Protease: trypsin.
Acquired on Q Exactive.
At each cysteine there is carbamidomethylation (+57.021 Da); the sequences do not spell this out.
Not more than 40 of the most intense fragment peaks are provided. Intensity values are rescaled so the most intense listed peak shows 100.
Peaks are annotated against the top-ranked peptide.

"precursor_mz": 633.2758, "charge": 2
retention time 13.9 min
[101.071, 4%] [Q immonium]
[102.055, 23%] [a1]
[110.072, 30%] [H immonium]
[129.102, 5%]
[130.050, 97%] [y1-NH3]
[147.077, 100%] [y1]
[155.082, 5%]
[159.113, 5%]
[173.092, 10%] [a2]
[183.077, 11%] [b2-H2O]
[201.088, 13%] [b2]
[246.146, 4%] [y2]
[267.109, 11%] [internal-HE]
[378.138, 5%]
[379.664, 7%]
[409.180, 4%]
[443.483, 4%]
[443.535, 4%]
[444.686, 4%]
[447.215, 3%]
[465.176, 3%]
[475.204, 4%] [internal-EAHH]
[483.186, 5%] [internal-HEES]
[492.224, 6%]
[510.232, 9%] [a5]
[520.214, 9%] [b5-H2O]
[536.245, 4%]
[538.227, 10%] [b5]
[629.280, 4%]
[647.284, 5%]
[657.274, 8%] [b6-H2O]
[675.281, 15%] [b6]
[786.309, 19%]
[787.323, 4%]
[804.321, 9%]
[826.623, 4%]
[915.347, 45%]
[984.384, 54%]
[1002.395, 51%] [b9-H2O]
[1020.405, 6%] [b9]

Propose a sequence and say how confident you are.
{"EAEAHHEESVQ": 0.99}

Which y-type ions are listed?
y1 and y2.